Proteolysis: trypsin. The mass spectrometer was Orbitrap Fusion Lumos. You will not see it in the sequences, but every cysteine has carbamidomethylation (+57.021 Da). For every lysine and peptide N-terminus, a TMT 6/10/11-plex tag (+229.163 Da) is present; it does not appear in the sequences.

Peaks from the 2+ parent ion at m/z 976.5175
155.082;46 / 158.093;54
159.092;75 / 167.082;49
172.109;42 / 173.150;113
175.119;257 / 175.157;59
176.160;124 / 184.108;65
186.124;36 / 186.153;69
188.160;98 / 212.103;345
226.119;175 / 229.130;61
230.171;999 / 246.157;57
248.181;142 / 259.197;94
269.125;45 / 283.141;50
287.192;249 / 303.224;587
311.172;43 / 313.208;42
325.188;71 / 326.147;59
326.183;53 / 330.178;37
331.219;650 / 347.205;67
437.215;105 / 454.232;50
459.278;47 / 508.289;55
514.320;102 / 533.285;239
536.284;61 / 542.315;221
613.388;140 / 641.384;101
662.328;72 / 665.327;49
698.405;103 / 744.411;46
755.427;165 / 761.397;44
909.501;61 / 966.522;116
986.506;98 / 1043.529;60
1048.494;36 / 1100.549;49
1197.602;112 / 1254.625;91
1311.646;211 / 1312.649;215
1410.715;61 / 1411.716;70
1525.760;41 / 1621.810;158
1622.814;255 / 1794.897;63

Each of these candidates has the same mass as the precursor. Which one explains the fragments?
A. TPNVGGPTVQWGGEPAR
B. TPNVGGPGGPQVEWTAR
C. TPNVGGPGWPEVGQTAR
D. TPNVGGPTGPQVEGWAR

Best fit: B
b and y ions with a match: 13 for A, 21 for B, 16 for C and 13 for D.

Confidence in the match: very high
Peak annotations:
- GP internal, 155.082
- y1-17, 158.093
- imm(W), 159.092
- y1, 175.119
- PN-28 internal, 184.108
- PN internal, 212.103
- PQ internal, 226.119
- y2-17, 229.130
- intact tag, 230.171
- y2, 246.157
- GGPG internal, 269.125
- GPQ internal, 283.141
- a1, 303.224
- PNV internal, 311.172
- PQV internal, 325.188
- y3-17, 330.178
- b1, 331.219
- y3, 347.205
- PGGPQ internal, 437.215
- PQVE internal, 454.232
- a3, 514.320
- y4, 533.285
- PGGPQV internal, 536.284
- b3, 542.315
- a4, 613.388
- b4, 641.384
- y5, 662.328
- b5, 698.405
- b6, 755.427
- y6, 761.397
- b8, 909.501
- b9, 966.522
- y8, 986.506
- y9, 1043.529
- y10, 1100.549
- y11, 1197.602
- y12, 1254.625
- y13, 1311.646
- y13 M+1, 1312.649
- y14, 1410.715
- y14 M+1, 1411.716
- y16, 1621.810
- y16 M+1, 1622.814